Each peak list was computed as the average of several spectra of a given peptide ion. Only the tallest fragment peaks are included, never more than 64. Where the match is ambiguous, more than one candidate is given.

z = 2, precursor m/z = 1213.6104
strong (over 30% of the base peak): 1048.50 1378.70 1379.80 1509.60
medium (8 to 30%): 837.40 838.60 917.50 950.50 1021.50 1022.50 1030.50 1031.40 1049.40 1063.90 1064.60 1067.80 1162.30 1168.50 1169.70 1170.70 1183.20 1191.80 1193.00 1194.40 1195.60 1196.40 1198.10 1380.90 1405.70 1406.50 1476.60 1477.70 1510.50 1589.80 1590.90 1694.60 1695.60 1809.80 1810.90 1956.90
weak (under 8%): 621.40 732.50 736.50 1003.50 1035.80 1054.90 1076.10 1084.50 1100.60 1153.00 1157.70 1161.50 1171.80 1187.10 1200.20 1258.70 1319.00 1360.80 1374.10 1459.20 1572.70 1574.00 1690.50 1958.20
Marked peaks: 621.40 -> y5, 736.50 -> y6 +D, 837.40 -> y7 +T, 950.50 -> y8 +I, 1021.50 -> y9 +A, 1168.50 -> y10 +F, 1378.70 -> y12 +PL, 1509.60 -> y13 +M, 1809.80 -> y16 +DGQ, 1956.90 -> y17 +F, 732.50 -> b6, 917.50 -> b8 +GQ, 1048.50 -> b9 +M, 1258.70 -> b11 +PL, 1405.70 -> b12 +F, 1476.60 -> b13 +A, 1589.80 -> b14 +I, 1003.50 -> y9-18, 1360.80 -> y12-18, 1030.50 -> b9-18, 1572.70 -> b14-17, 838.60 -> y7 M+1, 1022.50 -> y9 M+1, 1049.40 -> b9 M+1, 1169.70 -> y10 M+1, 1379.80 -> y12 M+1, 1406.50 -> b12 M+1, 1477.70 -> b13 M+1, 1510.50 -> y13 M+1, 1590.90 -> b14 M+1, 1810.90 -> y16 M+1
Matches:
* IWGLFDGQMPLFAITDTEMIK (confident, 99%)
Explained intensity: 62% | Backbone bonds with an ion: 11 of 20 | Protein's organism: Rattus norvegicus

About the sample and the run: The sample material stems from Rattus norvegicus. The data were collected using CID fragmentation. Expect fragment mass errors of up to 0.5 m/z.